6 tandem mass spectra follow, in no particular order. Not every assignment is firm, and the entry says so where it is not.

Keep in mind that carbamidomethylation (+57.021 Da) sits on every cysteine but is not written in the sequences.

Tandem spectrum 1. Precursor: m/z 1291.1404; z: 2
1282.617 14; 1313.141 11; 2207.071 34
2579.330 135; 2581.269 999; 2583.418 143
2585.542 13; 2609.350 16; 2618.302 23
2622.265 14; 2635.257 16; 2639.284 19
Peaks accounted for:
mz,ion
2207.071,y19+
1282.617,parent-NH3++
2581.269,parent+
Possible peptides:
#1 NLFPNTYLIVGVCSDELTHNFK	uncertain, 60%
#2 none of these	uncertain, 40%

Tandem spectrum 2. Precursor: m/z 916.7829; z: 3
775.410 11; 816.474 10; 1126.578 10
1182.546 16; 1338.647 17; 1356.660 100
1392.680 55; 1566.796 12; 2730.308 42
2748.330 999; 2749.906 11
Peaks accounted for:
mz,ion
775.410,y6+
1182.546,y9+
1392.680,y11+
816.474,b7+
1126.578,b9+
1356.660,b11+
1566.796,b13+
1338.647,b11-H2O+
2748.330,parent+
Possible peptides:
#1 KRGFEVVYM[+15.9949]TEPIDEYCVQQLK	uncertain, 60%
#2 none of these	uncertain, 40%

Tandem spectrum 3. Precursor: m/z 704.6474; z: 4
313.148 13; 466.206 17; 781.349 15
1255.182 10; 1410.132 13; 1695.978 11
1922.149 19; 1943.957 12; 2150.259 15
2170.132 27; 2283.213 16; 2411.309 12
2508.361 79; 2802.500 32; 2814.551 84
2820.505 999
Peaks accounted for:
mz,ion
466.206,y4+
781.349,y7+
1695.978,b15+
1922.149,b17+
2150.259,b19+
Possible peptides:
#1 NIHIFGLANVLHRPIILLDSLSGM[+15.9949]R	uncertain, 60%
#2 none of these	uncertain, 40%

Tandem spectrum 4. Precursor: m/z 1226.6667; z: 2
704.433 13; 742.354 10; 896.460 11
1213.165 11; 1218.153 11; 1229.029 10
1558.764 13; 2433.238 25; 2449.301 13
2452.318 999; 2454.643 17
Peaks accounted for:
mz,ion
704.433,y6+
742.354,b6+
1218.153,parent-NH3++
2452.318,parent+
Possible peptides:
#1 LEAYQHLFYLLQTQPIYLAK	uncertain, 60%
#2 none of these	uncertain, 40%

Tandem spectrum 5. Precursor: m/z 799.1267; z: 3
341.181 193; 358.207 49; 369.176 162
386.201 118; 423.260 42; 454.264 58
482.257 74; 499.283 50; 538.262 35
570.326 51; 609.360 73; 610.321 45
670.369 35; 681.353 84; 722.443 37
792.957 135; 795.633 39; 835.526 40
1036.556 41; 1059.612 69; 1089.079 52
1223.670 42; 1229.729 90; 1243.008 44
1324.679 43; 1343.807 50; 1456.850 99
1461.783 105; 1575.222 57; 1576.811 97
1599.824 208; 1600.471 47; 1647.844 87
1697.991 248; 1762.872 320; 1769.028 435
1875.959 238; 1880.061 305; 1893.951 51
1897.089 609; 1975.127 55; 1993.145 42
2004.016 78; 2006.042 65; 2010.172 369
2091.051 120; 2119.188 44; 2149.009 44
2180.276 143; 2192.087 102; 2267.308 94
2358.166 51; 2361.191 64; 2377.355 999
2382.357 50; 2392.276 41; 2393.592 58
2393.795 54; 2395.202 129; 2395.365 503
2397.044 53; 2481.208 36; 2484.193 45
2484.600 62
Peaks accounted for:
mz,ion
423.260,y3+
609.360,y5+
722.443,y6+
835.526,y7+
1059.612,y9+
1229.729,y11+
1456.850,y13+
792.957,y14++
1697.991,y15+
1769.028,y16+
1897.089,y17+
2010.172,y18+
2180.276,y20+
2267.308,y21+
386.201,b4+
499.283,b5+
1223.670,b12+
1880.061,y17-NH3+
1993.145,y18-NH3+
369.176,b4-NH3+
482.257,b5-NH3+
610.321,b6-NH3+
681.353,b7-NH3+
358.207,a4+
2395.365,parent+
Possible peptides:
#1 QSGIIQALQNLGLSHILSVYLK	secure, 99%
Taxon: Mus musculus

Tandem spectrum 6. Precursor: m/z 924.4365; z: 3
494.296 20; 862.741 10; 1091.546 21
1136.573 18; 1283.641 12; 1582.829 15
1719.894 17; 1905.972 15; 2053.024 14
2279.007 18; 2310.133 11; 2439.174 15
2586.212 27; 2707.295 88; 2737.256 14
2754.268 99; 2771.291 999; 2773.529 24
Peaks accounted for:
mz,ion
494.296,y4+
1136.573,y9+
1283.641,y10+
1582.829,y13+
1719.894,y14+
1905.972,y15+
2053.024,y16+
2310.133,y18+
2439.174,y19+
2586.212,y20+
862.741,y20+++
2771.291,parent+
Possible peptides:
#1 GQM[+15.9949]EEQFWHSVLFHNYLDYLAK	probable, 90%
Taxon: Mus musculus

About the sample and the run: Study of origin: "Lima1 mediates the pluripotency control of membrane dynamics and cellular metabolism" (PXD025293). Sample species: Mus musculus. The study examines the role of Lima1 in mouse embryos and pluripotent stem cells, including its control by the naive pluripotency circuit and its function in membrane blebbing and mitochondrial energetics. This proteomics dataset identifies potential Lima1 interactors by proximity-dependent biotinylation followed by enrichment of biotinylated peptides. Protein cleavage by trypsin. The mass spectrometer used for acquisition was timsTOF Pro. Charge deconvolution was applied to those fragments whose charge was readable.